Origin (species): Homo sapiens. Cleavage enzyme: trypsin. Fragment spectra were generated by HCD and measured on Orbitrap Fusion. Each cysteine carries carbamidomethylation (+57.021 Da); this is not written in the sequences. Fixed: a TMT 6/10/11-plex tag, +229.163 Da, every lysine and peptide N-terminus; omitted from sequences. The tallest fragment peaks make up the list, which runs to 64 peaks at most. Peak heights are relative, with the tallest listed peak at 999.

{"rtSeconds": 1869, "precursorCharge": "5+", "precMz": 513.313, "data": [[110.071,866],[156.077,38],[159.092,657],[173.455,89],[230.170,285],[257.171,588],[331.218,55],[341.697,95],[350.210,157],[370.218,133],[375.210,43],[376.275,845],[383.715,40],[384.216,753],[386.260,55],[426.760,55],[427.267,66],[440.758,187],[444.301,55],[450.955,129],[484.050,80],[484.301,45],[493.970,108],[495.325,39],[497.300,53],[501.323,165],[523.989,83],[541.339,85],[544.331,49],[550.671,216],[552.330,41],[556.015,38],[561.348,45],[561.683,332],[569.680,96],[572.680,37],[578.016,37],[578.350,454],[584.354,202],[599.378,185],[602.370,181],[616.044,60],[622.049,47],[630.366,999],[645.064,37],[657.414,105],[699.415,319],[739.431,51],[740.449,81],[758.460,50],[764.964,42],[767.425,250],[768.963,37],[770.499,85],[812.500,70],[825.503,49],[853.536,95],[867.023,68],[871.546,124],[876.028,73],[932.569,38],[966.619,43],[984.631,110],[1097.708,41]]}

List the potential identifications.
#1 TLGEHIIKEGLTLWHK	almost certain, 99%

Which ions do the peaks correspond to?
[(630.366, "b_4"), (110.071, "imm. H"), (376.275, "y_1"), (384.216, "b_5(2+)"), (159.092, "imm. W"), (257.171, "y_2(2+)"), (561.683, "y_10(3+)"), (699.415, "y_3"), (230.170, "whole tag"), (767.425, "b_5"), (550.671, "b_11(3+)"), (584.354, "b_12(3+)"), (440.758, "b_6(2+)"), (599.378, "y_11(3+)"), (602.370, "a_4"), (501.323, "b_3"), (350.210, "y_3(2+)"), (450.955, "b_8(3+)"), (493.970, "b_9(3+)"), (657.414, "int. IKEG"), (341.697, "y_3-17(2+)"), (523.989, "y_9(3+)"), (740.449, "b_9(2+)"), (876.028, "b_12(2+)"), (812.500, "y_4"), (867.023, "b_12-18(2+)"), (331.218, "b_1"), (444.301, "b_2"), (497.300, "b_7(2+)"), (739.431, "a_5"), (544.331, "int. KEG"), (825.503, "b_11(2+)"), (622.049, "b_13(3+)"), (375.210, "b_5-18(2+)"), (495.325, "y_2-18"), (932.569, "b_13(2+)"), (645.064, "y_12(3+)"), (768.963, "b_10(2+)")]